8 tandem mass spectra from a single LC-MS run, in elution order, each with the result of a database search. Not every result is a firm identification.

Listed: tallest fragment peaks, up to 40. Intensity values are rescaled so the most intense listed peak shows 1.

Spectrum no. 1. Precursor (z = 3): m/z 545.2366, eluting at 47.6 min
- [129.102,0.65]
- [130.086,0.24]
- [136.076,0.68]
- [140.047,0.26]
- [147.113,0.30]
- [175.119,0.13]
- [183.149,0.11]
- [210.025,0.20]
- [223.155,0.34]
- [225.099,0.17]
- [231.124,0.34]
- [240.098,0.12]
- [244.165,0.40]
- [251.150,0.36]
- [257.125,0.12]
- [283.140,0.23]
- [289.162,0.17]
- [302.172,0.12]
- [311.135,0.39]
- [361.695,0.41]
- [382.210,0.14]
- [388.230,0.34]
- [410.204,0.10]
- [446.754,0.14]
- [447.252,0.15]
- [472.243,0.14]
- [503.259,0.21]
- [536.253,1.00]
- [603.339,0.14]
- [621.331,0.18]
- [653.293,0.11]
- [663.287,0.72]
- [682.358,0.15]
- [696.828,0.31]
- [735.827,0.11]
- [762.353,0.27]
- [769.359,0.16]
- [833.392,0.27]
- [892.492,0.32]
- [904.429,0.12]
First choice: YGYKEC(cam)QC(cam)TAEPK
Certainty: good
Close rivals: n/a
Protein's organism: Nematostella vectensis
Residues the ladder does not order: G2-C6, Q7-E11
Fragment annotation:
- y1-H2O+, 129.10
- y1-NH3+, 130.09
- imm(Y), 136.08
- y1+, 147.11
- y2+, 244.17
- y12++, 735.83
- y7+, 833.39

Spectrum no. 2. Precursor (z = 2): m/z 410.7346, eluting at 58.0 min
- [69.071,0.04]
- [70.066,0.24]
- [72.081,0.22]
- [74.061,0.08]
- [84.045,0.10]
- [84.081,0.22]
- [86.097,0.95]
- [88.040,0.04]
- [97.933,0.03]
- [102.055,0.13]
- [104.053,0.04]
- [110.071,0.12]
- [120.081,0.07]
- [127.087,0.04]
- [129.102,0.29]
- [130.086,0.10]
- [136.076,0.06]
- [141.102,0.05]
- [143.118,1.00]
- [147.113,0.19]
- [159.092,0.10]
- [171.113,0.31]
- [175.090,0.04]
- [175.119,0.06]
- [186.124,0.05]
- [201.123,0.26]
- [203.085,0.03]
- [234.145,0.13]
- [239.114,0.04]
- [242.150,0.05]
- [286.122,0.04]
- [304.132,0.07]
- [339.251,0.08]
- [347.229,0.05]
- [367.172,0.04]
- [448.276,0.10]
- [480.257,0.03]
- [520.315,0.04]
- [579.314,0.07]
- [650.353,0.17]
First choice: GLAMTLSK
Certainty: firm
Close rivals: n/a
Protein's organism: Nematostella vectensis
Residues the ladder does not order: G1-L2
Fragment annotation:
- imm(T), 74.06
- imm(K-NH3), 84.08
- imm(L/I), 86.10
- imm(M), 104.05
- y1-H2O+, 129.10
- y1-NH3+, 130.09
- a2+, 143.12
- y1+, 147.11
- b2+, 171.11
- internal AM-CO, 175.09
- internal LS, 201.12
- internal AM, 203.09
- y2+, 234.15
- b3+, 242.15
- internal AMT-H2O, 286.12
- internal AMT, 304.13
- y3+, 347.23
- y4+, 448.28
- y5+, 579.31
- y6+, 650.35

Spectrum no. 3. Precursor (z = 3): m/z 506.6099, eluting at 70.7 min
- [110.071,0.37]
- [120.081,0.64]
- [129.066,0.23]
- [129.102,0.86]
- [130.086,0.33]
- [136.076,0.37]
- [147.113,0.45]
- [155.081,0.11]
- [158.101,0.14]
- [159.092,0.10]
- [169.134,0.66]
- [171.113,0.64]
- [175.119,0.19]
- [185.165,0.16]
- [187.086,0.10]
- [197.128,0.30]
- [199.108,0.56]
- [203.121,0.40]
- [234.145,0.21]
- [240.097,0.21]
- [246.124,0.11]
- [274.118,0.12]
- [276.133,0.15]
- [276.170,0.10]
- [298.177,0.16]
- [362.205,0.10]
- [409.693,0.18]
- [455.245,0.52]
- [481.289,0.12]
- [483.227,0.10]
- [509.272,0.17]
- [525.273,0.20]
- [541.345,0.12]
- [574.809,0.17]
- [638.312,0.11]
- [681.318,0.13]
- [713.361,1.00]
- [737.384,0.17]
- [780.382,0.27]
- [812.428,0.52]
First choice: QQLVDDHFLFKK
Certainty: good
Close rivals: n/a
Residues the ladder does not order: Q1-L3, D5-K11
Fragment annotation:
- imm(H), 110.07
- imm(F), 120.08
- y1-H2O+, 129.10
- y1-NH3+, 130.09
- y1+, 147.11
- b2-NH3+, 240.10
- b7-H2O++, 409.69
- b8-H2O++, 483.23
- y8++, 525.27
- y9++, 574.81
- b6-H2O+, 681.32

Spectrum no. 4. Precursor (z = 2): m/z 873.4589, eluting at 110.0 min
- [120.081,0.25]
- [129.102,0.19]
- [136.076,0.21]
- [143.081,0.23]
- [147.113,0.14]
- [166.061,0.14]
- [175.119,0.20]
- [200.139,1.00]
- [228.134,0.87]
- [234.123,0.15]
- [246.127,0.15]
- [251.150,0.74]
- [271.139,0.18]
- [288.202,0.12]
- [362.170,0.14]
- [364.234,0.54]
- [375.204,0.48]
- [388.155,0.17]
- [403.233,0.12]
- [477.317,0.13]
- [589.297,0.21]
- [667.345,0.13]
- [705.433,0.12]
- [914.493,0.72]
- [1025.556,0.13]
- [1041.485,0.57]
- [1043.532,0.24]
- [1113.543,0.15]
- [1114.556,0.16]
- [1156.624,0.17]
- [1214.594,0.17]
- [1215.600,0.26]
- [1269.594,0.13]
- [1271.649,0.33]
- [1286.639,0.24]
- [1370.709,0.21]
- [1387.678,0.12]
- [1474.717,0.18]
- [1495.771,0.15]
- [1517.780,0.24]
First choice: LHLLLDPGSFVEYDK
Certainty: good
Close rivals: n/a
Protein's organism: Nematostella vectensis
Residues the ladder does not order: L1-H2, L5-D6, P7-D14
Fragment annotation:
- imm(F), 120.08
- y1-H2O+, 129.10
- imm(Y), 136.08
- y1+, 147.11
- b2+, 251.15
- b3+, 364.23
- b4+, 477.32
- b6+, 705.43
- y9+, 1041.49
- y11+, 1269.59
- y13+, 1495.77

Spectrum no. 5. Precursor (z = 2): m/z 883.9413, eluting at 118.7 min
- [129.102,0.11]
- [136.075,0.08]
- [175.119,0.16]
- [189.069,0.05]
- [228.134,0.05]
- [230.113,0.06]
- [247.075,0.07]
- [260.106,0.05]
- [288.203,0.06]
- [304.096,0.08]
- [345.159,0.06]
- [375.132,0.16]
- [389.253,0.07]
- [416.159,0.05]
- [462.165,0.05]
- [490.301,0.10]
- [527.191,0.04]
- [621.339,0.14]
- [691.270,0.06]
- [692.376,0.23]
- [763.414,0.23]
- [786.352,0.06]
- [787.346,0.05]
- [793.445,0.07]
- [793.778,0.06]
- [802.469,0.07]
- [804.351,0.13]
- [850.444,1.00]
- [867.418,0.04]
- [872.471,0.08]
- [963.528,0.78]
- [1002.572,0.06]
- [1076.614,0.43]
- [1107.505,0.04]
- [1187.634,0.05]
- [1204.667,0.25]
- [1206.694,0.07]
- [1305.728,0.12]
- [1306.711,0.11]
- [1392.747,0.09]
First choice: AGMDSTQLISAAMTTIR
Certainty: firm
Close rivals: n/a
Protein's organism: Nematostella vectensis
Residues the ladder does not order: A1-M3
Fragment annotation:
- y1+, 175.12
- internal GM, 189.07
- internal TQ, 230.11
- internal MD, 247.08
- b3+, 260.11
- y2+, 288.20
- internal GMD, 304.10
- b4+, 375.13
- y3+, 389.25
- b5+, 462.17
- y4+, 490.30
- y5+, 621.34
- b7+, 691.27
- y6+, 692.38
- y7+, 763.41
- b8-H2O+, 786.35
- b8+, 804.35
- y8+, 850.44
- y9+, 963.53
- y10+, 1076.61
- y11-NH3+, 1187.63
- y11+, 1204.67
- y12+, 1305.73
- y13+, 1392.75

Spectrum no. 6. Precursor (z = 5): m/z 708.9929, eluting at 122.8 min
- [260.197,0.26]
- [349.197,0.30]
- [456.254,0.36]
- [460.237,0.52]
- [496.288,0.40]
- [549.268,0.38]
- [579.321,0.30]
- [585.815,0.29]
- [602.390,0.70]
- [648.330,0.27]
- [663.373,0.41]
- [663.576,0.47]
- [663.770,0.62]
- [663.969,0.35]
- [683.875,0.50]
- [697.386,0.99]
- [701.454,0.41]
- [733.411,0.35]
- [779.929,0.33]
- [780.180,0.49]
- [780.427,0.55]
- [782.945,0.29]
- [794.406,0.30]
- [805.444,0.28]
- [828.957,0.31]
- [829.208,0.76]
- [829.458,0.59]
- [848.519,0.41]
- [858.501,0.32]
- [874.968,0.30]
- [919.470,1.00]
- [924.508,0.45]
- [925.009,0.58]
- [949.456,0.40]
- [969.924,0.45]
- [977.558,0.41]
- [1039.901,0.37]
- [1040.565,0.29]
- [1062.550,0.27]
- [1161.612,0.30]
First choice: EVPVLSTLFRSEVHVVSTPTKDAAEFVTIQLK
Certainty: tentative
Close rivals: n/a
Fragment annotation:
- y2+, 260.20
- y5+, 602.39
- y30^5, 663.37
- y30^5 isotope, 663.58
- y6+, 701.45
- y7+, 848.52
- y16++, 874.97
- y17++, 924.51
- y17++ isotope, 925.01
- y8+, 977.56

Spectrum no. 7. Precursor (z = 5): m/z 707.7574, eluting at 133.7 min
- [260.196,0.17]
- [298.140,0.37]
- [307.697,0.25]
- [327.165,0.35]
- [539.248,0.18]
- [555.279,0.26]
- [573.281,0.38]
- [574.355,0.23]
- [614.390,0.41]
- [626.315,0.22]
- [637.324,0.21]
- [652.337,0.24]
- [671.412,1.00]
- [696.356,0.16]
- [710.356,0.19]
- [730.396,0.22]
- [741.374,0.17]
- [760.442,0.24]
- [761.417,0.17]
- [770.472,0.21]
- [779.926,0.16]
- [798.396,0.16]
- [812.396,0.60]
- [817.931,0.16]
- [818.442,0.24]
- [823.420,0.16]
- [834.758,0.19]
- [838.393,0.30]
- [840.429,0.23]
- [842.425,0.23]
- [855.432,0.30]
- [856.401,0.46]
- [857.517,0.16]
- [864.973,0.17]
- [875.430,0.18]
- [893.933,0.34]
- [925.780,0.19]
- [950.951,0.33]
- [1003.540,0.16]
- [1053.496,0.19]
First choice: AVMRDPFAMRPFFGYNFGKYLEHWLNLSK
Certainty: good
Close rivals: n/a
Protein's organism: Nematostella vectensis
Residues the ladder does not order: A1-D5, P6-F12, F13-G14, F17-H23, L25-K29
Fragment annotation:
- b5+, 573.28
- y5+, 574.36
- b12++, 710.36
- y6+, 760.44
- b14++, 812.40
- y13++, 817.93
- b15++, 893.93
- b23+++, 925.78
- b16++, 950.95

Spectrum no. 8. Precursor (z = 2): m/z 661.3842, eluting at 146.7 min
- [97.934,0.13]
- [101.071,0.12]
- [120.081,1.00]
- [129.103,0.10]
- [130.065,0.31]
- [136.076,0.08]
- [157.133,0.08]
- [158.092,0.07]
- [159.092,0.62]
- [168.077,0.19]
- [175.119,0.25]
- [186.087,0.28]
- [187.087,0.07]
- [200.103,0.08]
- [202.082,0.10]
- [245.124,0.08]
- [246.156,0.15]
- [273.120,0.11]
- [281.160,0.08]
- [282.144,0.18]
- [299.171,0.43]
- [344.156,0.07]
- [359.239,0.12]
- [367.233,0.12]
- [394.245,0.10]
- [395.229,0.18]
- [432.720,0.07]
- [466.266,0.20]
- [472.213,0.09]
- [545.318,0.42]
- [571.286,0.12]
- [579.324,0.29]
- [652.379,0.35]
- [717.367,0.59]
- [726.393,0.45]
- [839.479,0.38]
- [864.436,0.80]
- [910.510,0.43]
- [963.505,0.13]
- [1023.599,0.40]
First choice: QGILALFGFLSR
Certainty: firm
Close rivals: n/a
Protein's organism: Nematostella vectensis
Residues the ladder does not order: Q1-G2, G8-S11
Fragment annotation:
- a1+, 101.07
- imm(F), 120.08
- a2+, 158.09
- b2-H2O+, 168.08
- y1+, 175.12
- b2+, 186.09
- y2-NH3+, 245.12
- b3-H2O+, 281.16
- b3-NH3+, 282.14
- b3+, 299.17
- b4-H2O+, 394.25
- b4-NH3+, 395.23
- b5-NH3+, 466.27
- y5+, 579.32
- precursor-H2O++, 652.38
- y6+, 726.39
- y7+, 839.48
- y8+, 910.51
- y9+, 1023.60
Looks chimeric with: SGGAAQVFGGWVFGDWLAR (3+), giving b3+ 202.08, y2+ 246.16, b4+ 273.12, b5+ 344.16, y3+ 359.24, b6+ 472.21, y4+ 545.32, b7+ 571.29, y6+ 717.37, y7+ 864.44, y8+ 963.51

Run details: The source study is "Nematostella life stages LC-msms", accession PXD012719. The material is from Nematostella vectensis. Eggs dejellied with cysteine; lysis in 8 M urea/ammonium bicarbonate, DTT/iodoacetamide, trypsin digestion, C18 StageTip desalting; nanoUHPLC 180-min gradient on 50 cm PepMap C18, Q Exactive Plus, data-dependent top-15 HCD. Digestion enzyme: trypsin. Ions fragmented via HCD.